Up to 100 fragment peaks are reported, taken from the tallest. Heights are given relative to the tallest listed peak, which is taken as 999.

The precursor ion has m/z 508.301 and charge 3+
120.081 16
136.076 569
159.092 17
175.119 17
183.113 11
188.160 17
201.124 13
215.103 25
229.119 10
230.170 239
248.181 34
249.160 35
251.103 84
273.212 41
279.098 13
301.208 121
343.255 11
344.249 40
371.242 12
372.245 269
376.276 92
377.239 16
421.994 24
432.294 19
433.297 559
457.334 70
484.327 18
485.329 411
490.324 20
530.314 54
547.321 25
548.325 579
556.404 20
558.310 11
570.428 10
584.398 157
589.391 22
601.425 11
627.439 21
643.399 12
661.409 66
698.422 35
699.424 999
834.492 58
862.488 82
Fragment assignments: 376.276 -> y1+ +K[+229.1629], 433.297 -> y2+ +G, 548.325 -> y3+ +D, 661.409 -> y4+ +L, 301.208 -> b1+ +[+229.1629]-A, 372.245 -> b2+ +A, 485.329 -> b3+ +L, 584.398 -> b4+ +V, 699.424 -> b5+ +D, 862.488 -> b6+ +Y, 530.314 -> y3-H2O+, 643.399 -> y4-H2O+, 273.212 -> a1+, 344.249 -> a2+, 457.334 -> a3+, 556.404 -> a4+, 834.492 -> a6+, 201.124 -> int LD-CO, 215.103 -> int VD, 229.119 -> int LD, 251.103 -> int DY-CO, 279.098 -> int DY, 136.076 -> imm Y, 230.170 -> whole tag
Peptide call: [+229.1629]-AALVDYLDGK[+229.1629]
Probability: 0.99
Modifications: a TMT 6/10/11-plex tag on the N-terminus and a TMT 6/10/11-plex tag on K10; Calculated mass: 1521.8808 Da; Protein's organism: Homo sapiens; Stretches of unproven order: none

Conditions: Derived from Homo sapiens. The sample: material: lung tissue; clinical group: never-smoker lung adenocarcinoma without EGFR or ALK alteration; extract: tryptic peptides, high-pH reversed-phase fraction, global proteome; fraction: 5. Protease: trypsin. Acquisition details: instrument Q Exactive, fragmentation HCD.